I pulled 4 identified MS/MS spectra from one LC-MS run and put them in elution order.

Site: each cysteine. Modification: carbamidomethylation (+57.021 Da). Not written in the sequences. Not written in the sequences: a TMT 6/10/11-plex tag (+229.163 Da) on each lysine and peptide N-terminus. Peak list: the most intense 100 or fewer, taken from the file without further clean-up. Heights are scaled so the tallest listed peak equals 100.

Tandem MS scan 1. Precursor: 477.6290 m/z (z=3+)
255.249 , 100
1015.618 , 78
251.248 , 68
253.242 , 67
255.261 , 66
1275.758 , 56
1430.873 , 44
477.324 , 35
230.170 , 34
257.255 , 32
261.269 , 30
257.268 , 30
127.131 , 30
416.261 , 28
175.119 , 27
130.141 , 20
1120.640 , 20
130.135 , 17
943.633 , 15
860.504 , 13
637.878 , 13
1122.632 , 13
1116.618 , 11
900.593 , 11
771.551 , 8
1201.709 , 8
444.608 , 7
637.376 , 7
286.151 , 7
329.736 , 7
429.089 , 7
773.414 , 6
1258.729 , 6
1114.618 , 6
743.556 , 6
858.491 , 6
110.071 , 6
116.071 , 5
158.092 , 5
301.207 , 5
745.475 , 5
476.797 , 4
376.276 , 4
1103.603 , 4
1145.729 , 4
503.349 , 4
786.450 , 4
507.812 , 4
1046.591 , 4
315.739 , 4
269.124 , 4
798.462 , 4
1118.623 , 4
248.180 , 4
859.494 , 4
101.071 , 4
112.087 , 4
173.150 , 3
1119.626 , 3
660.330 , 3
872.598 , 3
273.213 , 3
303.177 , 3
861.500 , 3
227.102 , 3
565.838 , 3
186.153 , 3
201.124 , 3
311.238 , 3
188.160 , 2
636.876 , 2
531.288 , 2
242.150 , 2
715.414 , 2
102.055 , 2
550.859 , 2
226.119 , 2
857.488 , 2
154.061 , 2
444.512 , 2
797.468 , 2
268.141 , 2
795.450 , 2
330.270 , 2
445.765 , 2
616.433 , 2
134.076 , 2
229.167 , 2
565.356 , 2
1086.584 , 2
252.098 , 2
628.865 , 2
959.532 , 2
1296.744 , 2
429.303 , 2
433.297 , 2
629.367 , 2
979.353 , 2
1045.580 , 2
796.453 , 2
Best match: AKLEDLQR (prob. 0.99)
Peak annotations: 175.119 = y1 | 303.177 = y2 | 416.261 = y3 | 531.288 = y4 | 660.330 = y5 | 773.414 = y6 | 565.838 = y7 2+ | 301.207 = b1 | 329.736 = b2 2+ | 771.551 = b3 | 900.593 = b4 | 1015.618 = b5 | 158.092 = y1-NH3 | 286.151 = y2-NH3 | 273.213 = a1 | 743.556 = a3 | 872.598 = a4 | 1430.873 = precursor | 101.071 = immonium Q | 102.055 = immonium E | 112.087 = immonium R-NH3 | 230.170 = tag ion | 127.131 = reporter | 130.135 = reporter | 130.141 = reporter

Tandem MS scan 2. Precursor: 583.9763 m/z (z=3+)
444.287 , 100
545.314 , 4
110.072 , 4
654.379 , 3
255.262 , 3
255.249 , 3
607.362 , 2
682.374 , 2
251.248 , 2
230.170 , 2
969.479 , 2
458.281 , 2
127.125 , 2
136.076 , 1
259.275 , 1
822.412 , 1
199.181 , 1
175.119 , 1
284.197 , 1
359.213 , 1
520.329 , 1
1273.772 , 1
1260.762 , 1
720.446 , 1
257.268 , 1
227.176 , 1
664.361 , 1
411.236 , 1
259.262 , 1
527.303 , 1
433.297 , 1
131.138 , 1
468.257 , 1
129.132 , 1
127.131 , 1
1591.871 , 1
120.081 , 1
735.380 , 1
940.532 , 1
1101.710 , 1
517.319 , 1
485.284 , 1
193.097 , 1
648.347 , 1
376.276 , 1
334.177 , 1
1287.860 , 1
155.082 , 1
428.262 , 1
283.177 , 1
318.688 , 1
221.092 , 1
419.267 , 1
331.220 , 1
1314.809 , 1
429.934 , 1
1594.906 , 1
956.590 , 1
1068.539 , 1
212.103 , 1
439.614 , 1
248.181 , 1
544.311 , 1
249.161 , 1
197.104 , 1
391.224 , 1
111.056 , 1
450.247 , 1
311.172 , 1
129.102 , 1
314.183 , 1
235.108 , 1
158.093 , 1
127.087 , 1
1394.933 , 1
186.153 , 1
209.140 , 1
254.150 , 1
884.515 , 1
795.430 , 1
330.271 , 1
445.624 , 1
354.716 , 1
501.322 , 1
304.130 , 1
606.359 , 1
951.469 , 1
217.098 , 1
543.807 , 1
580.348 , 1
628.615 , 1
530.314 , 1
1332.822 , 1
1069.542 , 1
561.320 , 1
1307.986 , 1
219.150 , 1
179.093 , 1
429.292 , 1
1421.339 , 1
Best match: EVSHVFSSYGPGVR (prob. 0.90)
Peak annotations: 175.119 = y1 | 428.262 = y4 | 485.284 = y5 | 648.347 = y6 | 735.380 = y7 | 822.412 = y8 | 969.479 = y9 | 1068.539 = y10 | 359.213 = b1 | 458.281 = b2 | 545.314 = b3 | 682.374 = b4 | 391.224 = b5 2+ | 158.093 = y1-NH3 | 314.183 = y3-NH3 | 411.236 = y4-NH3 | 468.257 = y5-NH3 | 951.469 = y9-H2O | 527.303 = b3-H2O | 664.361 = b4-H2O | 331.220 = a1 | 517.319 = a3 | 654.379 = a4 | 110.072 = immonium H | 120.081 = immonium F | 136.076 = immonium Y | 230.170 = tag ion | 127.125 = reporter | 127.131 = reporter | 129.132 = reporter | 131.138 = reporter | 1069.542 = y10 isotope

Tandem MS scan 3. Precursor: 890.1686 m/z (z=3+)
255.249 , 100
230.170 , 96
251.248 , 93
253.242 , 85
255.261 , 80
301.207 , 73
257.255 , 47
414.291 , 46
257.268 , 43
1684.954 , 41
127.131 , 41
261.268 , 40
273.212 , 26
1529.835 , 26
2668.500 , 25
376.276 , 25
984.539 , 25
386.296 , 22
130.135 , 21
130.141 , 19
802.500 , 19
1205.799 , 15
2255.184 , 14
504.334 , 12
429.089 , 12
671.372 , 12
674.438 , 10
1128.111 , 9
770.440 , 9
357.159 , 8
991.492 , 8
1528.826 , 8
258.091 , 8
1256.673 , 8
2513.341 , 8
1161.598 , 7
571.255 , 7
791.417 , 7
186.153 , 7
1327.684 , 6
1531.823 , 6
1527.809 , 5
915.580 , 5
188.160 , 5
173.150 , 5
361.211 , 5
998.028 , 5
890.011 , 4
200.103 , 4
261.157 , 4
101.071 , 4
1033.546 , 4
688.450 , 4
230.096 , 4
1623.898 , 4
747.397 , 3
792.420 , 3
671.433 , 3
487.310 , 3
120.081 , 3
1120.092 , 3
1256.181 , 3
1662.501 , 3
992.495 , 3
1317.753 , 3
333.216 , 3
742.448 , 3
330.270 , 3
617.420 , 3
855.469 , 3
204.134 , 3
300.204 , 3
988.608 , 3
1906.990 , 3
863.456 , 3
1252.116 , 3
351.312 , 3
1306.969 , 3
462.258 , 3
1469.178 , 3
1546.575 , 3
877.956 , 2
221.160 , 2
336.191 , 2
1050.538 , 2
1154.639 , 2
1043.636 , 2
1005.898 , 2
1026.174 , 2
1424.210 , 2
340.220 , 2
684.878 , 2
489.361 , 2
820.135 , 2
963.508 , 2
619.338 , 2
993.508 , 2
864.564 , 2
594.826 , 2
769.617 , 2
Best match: ALPCVVDIRDEQQIGAAVQK (prob. 0.99)
Peak annotations: 376.276 = y1 | 504.334 = y2 | 674.438 = y4 | 802.500 = y6 | 915.580 = y7 | 1043.636 = y8 | 1684.954 = y13 | 2255.184 = y18 | 1128.111 = y18 2+ | 301.207 = b1 | 414.291 = b2 | 671.372 = b4 | 770.440 = b5 | 984.539 = b7 | 684.878 = b10 2+ | 998.028 = b16 2+ | 1033.546 = b17 2+ | 487.310 = y2-NH3 | 1906.990 = b15-NH3 | 273.212 = a1 | 386.296 = a2 | 742.448 = a5 | 2668.500 = precursor | 200.103 = internal GAA | 357.159 = internal PCV | 571.255 = internal PCVVD | 101.071 = immonium Q | 230.170 = tag ion | 127.131 = reporter | 130.135 = reporter | 130.141 = reporter

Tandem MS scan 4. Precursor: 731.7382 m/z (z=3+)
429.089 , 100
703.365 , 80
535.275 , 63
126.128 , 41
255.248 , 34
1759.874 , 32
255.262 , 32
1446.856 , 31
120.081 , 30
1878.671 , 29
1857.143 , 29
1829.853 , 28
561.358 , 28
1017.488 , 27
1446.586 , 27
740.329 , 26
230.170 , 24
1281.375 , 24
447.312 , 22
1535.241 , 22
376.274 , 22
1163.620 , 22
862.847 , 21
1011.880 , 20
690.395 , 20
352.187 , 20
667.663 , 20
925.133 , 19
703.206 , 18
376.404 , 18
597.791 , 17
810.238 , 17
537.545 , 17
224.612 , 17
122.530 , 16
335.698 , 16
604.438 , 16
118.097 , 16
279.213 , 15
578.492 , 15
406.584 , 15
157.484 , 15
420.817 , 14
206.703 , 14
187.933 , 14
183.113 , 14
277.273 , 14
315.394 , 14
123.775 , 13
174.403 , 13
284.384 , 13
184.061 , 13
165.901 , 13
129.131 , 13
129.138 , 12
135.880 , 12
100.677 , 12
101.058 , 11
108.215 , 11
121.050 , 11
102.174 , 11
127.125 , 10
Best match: SMSPAQADLLFLENAK (prob. 0.90)
Peak annotations: 376.274 = y1 | 447.312 = y2 | 561.358 = y3 | 690.395 = y4 | 535.275 = b3 | 703.365 = b5 | 1017.488 = b8 | 120.081 = immonium F | 230.170 = tag ion | 126.128 = reporter | 127.125 = reporter | 129.131 = reporter | 129.138 = reporter

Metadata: Species of origin: Cyprinodon variegatus. Sample conditions: run type: fraction series; material: liver; sex: male; TMT mix: 5 ethinyl estradiol 100 ng/L pools and 5 solvent control (DMSO) pools; time: 7 days exposure. Digestion: trypsin. Acquired on LTQ Orbitrap Elite.